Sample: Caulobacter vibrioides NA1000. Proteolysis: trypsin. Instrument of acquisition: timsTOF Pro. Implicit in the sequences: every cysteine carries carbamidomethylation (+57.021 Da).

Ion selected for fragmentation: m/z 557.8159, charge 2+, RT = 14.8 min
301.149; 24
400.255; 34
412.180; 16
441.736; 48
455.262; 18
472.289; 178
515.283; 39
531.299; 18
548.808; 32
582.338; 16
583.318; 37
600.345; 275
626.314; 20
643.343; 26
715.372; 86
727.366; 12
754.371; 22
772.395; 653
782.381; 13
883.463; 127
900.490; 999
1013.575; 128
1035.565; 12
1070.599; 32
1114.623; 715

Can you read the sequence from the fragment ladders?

Precursor at m/z 557.8159 and 2+, hence neutral mass 1113.617 Da.

The y ladder begins at 19.018 (water plus a proton) and is read from the C-terminus:
y 472.289: +453.271 = unidentified residues
y 600.345: +128.056 = Q
y 715.372: +115.027 = D
y 772.395: +57.023 = G
y 900.490: +128.095 = K
y 1013.575: +113.085 = L/I
MH+ exceeds the last y ion by 101.05, corresponding to T

For the b series, read from the N-terminus and start from a proton (1.007):
b 400.255: +399.248 = unidentified residues
b 515.283: +115.028 = D
b 643.343: +128.060 = Q
Whole peptide (MH+, less water) minus the last b ion: 453.27 = unidentified residues

So far the sequence reads TLKGDQ[453.271], with masses in place of the unread parts. Leu and Ile weigh the same, so both are written L.

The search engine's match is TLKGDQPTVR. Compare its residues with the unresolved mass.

453.271 = PTVR (calculated 453.270)
The whole peptide comes to 1113.614 Da, against 1113.617 measured.

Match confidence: confident, 99%
Fragment annotation:
301.149	internal KGD
400.255	b4
455.262	y4-NH3
472.289	y4
515.283	b5
548.808	prec-H2O++
582.338	y5-H2O
583.318	y5-NH3
600.345	y5
626.314	b6-NH3
643.343	b6
715.372	y6
772.395	y7
883.463	y8-NH3
900.490	y8
1013.575	y9
1114.623	prec